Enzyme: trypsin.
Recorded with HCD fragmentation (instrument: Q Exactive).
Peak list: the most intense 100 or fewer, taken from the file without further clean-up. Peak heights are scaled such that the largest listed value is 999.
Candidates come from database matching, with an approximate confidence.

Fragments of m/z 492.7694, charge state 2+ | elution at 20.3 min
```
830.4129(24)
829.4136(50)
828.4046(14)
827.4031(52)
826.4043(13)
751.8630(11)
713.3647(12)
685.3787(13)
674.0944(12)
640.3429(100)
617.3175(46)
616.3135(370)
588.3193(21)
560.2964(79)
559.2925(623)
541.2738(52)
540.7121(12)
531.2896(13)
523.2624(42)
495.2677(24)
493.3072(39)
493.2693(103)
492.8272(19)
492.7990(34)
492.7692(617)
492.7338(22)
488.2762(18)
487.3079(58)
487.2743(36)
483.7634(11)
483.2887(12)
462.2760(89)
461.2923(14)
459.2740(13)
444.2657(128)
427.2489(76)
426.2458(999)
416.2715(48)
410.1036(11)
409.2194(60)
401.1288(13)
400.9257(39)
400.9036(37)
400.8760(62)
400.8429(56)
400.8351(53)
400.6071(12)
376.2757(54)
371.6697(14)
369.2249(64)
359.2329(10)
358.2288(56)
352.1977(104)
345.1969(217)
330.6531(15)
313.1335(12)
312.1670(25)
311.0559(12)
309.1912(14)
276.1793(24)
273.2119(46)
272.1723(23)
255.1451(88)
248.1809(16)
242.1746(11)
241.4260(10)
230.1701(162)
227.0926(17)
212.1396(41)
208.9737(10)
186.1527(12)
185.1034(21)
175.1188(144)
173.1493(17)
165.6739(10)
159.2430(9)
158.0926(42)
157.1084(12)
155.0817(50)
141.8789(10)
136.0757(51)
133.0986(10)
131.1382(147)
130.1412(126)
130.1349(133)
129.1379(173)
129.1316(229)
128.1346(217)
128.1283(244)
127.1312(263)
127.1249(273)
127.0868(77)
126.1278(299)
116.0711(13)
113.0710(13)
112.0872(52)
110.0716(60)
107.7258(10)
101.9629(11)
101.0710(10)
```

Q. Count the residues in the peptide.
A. Residues: 7.

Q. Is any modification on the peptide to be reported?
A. Yes. Present: a TMT 6/10/11-plex tag on the N-terminus and deamidation on N3.

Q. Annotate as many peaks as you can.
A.
426.2458  y4
559.2925  b3
492.7692  parent^2+
616.3135  b4
126.1278  tag reporter
127.1249  tag reporter
127.1312  tag reporter
128.1283  tag reporter
129.1316  tag reporter
345.1969  b1
128.1346  tag reporter
129.1379  tag reporter
230.1701  whole tag
131.1382  tag reporter
175.1188  y1
130.1349  tag reporter
444.2657  b2
130.1412  tag reporter
352.1977  y3-NH3
493.2693  parent^2+ 13C
640.3429  y6
255.1451  y2-NH3
560.2964  b3 13C
127.0868  int(GP-CO)
427.2489  y4 13C
369.2249  y3
409.2194  y4-NH3
541.2738  y5
112.0872  imm R-NH3
155.0817  int(GP)
416.2715  a2
617.3175  b4 13C
158.0926  y1-NH3
272.1723  y2
588.3193  a4
157.1084  y1-H2O
713.3647  b5
483.7634  parent-H2O^2+

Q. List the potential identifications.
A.
1. [TMT6plex]-DVN[Deamidated]GPPR (confidence 99%)

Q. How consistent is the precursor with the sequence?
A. With a calculated m/z of 492.7692, the error comes to +0.4 ppm.